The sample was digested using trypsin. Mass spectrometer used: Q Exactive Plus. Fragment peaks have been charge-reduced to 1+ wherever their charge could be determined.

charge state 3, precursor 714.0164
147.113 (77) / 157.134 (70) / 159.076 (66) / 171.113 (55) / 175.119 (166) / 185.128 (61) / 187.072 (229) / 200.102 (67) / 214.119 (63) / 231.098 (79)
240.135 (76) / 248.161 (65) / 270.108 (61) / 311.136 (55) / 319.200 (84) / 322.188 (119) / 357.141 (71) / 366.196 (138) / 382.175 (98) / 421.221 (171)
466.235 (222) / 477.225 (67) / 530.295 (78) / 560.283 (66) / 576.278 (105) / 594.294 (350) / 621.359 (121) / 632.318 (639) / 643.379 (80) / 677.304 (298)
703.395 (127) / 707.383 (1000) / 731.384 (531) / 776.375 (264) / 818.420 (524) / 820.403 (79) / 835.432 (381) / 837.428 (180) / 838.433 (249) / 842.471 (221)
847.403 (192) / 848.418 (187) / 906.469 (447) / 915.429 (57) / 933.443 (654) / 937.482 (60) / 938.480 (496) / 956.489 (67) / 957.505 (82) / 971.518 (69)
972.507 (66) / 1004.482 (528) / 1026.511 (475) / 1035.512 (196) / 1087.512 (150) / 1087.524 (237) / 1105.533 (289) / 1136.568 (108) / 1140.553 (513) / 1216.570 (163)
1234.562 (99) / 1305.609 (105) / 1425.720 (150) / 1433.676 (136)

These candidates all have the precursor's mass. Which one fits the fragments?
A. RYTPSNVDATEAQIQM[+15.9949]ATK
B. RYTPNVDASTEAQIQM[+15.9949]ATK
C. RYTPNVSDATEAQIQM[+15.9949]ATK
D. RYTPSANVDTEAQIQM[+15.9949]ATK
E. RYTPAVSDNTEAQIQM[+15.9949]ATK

Selected: C, RYTPNVSDATEAQIQM[+15.9949]ATK. How many b and y ions match? 18 for A, 19 for B, 21 for C, 16 for D and 17 for E.

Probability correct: 99%
Fragment ions:
147.113: y(1)
159.076: DA-CO internal
187.072: DA internal
200.102: AQ internal
214.119: NV internal
231.098: TE internal
248.161: y(2)
319.200: y(3)
366.196: b(6)++
421.221: b(3)
466.235: y(4)
530.295: y(5)-CH4SO
576.278: y(5)-H2O
594.294: y(5)
632.318: b(5)
643.379: y(6)-CH4SO
703.395: a(6)
707.383: y(6)
731.384: b(6)
818.420: b(7)
835.432: y(7)
842.471: y(8)-CH4SO
906.469: y(8)
915.429: b(8)-H2O
933.443: b(8)
971.518: y(9)-CH4SO
1004.482: b(9)
1035.512: y(9)
1087.512: b(10)-H2O
1105.533: b(10)
1136.568: y(10)
1216.570: b(11)-H2O
1234.562: b(11)
1305.609: b(12)
1433.676: b(13)